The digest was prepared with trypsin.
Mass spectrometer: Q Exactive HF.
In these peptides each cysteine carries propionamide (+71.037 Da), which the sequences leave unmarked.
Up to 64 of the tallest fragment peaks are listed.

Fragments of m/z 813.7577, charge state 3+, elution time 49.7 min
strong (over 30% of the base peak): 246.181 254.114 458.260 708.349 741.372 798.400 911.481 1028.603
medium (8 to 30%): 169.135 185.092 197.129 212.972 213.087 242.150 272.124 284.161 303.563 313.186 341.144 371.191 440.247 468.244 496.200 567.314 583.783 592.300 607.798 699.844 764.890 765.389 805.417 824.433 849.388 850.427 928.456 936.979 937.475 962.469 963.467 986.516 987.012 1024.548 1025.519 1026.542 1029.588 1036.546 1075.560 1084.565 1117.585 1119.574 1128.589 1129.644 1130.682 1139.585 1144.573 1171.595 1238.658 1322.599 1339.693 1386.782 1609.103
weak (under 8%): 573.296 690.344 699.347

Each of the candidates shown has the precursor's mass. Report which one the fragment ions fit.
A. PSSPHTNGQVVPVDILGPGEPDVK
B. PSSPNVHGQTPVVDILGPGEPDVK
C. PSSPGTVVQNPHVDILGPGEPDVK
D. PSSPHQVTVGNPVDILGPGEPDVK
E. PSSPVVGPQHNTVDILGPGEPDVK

E (PSSPVVGPQHNTVDILGPGEPDVK). b and y ions matched: 15 for A, 15 for B, 15 for C, 15 for D and 20 for E.

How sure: 0.99
Labelled peaks: 246.181 y2, 458.260 y4, 741.372 y7, 371.191 y7 2+, 798.400 y8, 911.481 y9, 1024.548 y10, 1139.585 y11, 1238.658 y12, 1339.693 y13, 936.979 y18 2+, 1084.565 y21 2+, 1171.595 y23 2+, 185.092 b2, 272.124 b3, 468.244 b5, 567.314 b6, 986.516 b10, 708.349 b14 2+, 764.890 b15 2+, 440.247 y4-H2O, 928.456 y18-NH3 2+, 1075.560 y21-H2O 2+, 1119.574 y22-NH3 2+, 254.114 b3-H2O, 592.300 b12-H2O 2+, 699.347 b14-H2O 2+, 699.844 b14-NH3 2+, 169.135 int(PV-CO), 197.129 int(PV), 213.087 int(PD), 284.161 int(SPV), 341.144 int(GPGE), 496.200 int(PGEPD), 765.389 b15 2+ isotope, 937.475 y18 2+ isotope